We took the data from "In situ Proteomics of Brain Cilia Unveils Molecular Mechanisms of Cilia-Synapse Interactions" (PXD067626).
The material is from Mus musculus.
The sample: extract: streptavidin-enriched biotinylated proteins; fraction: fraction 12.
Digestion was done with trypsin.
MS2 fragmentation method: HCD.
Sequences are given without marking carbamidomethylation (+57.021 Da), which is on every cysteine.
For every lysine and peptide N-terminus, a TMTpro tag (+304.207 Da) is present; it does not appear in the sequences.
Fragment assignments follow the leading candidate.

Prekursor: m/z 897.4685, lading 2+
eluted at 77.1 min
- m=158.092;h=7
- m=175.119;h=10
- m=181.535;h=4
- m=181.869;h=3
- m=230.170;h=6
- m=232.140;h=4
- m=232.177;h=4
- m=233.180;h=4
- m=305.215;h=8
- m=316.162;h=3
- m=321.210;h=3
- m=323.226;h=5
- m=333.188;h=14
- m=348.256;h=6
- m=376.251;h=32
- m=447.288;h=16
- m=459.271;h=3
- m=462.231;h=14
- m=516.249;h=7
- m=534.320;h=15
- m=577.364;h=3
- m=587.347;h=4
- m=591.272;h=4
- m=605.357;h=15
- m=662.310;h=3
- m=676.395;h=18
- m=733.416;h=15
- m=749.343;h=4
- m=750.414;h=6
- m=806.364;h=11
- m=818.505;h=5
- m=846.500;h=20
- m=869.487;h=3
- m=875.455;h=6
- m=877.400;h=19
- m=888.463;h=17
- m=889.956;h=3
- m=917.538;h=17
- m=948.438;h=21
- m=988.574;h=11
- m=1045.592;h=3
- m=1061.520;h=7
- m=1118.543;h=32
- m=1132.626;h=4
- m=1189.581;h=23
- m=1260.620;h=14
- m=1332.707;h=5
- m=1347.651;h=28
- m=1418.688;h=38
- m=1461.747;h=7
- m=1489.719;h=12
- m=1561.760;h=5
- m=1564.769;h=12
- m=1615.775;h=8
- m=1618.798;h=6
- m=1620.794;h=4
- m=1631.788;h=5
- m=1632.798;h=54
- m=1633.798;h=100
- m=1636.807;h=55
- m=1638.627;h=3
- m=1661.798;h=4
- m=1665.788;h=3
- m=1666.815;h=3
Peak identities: 175.119 y1 | 232.140 y2 | 333.188 y3 | 462.231 y4 | 591.272 y5 | 662.310 y6 | 749.343 y7 | 806.364 y8 | 877.400 y9 | 948.438 y10 | 1061.520 y11 | 1118.543 y12 | 1189.581 y13 | 1260.620 y14 | 1347.651 y15 | 1418.688 y16 | 376.251 b1 | 447.288 b2 | 534.320 b3 | 605.357 b4 | 676.395 b5 | 733.416 b6 | 846.500 b7 | 917.538 b8 | 988.574 b9 | 1045.592 b10 | 1132.626 b11 | 1332.707 b13 | 1461.747 b14 | 158.092 y1-NH3 | 316.162 y3-NH3 | 587.347 b4-H2O | 348.256 a1 | 577.364 a4 | 818.505 a7 | 888.463 p-H2O++ | 305.215 cleaved tag
Hits:
#1 AASAAGLAAGSAEETGR (confidence 99%)
PTMs: only the fixed ones
Formula: C67[13C]7H125N21[15N]2O28
Explained intensity: 59%
Bonds covered: 16 of 16
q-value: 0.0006
Protein match: LanC-like protein 2 (Lancl2, Q9JJK2)
Residues whose order the peaks leave open: none